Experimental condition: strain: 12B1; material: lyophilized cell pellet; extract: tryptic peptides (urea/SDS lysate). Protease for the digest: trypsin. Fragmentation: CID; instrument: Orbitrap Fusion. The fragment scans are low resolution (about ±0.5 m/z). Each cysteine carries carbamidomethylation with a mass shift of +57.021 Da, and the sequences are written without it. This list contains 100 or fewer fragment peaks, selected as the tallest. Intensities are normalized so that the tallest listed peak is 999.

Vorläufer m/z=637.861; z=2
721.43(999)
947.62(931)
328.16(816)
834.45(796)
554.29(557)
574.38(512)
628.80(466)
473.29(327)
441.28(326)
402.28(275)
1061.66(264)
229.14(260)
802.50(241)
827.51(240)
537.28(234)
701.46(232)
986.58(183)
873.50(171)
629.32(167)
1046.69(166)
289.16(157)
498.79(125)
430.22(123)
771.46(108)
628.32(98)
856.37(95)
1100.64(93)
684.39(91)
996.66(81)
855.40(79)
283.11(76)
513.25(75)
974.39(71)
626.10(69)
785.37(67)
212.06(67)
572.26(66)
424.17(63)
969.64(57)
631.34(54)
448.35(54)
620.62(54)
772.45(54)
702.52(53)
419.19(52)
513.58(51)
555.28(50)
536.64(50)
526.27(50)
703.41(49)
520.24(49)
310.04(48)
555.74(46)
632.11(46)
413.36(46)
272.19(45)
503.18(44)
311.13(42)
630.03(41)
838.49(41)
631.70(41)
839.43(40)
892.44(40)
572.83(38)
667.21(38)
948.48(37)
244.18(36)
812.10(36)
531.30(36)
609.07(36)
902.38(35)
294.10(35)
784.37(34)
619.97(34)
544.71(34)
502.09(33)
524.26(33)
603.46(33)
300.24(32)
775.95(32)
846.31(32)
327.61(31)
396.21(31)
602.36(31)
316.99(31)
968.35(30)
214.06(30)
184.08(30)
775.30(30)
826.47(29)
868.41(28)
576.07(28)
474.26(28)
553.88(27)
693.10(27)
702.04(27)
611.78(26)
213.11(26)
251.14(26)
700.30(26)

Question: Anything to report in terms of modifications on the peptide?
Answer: No, none to report.

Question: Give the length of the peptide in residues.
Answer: Peptide length = 11 residues.

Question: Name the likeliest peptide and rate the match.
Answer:
- NNVLLFTALNR [0.99]

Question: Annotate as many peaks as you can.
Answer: 212.06 (b2-NH3) | 229.14 (b2) | 272.19 (y2-NH3) | 289.16 (y2) | 300.24 (a3) | 328.16 (b3) | 402.28 (y3) | 413.36 (a4) | 424.17 (b4-NH3) | 441.28 (b4) | 473.29 (y4) | 474.26 (y4+i) | 537.28 (b5-NH3) | 554.29 (b5) | 555.28 (b5+i) | 574.38 (y5) | 628.80 (precursor-H2O²⁺) | 684.39 (b6-NH3) | 701.46 (b6) | 721.43 (y6) | 784.37 (b7-H2O) | 802.50 (b7) | 834.45 (y7) | 855.40 (b8-H2O) | 873.50 (b8) | 947.62 (y8) | 948.48 (y8+i) | 969.64 (b9-NH3) | 986.58 (b9) | 1046.69 (y9) | 1100.64 (b10)

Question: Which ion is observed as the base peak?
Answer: You are looking at y6 at m/z 721.43, which corresponds to the last 6 residues (FTALNR), charge 1+.

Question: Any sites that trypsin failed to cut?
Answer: No missed sites.

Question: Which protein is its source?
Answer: Inositol oxygenase (AB1Y20_004057, A0AB34J9G8), residues 116 to 126.

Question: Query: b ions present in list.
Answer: b2, b3, b4, b5, b6, b7, b8, b9 and b10.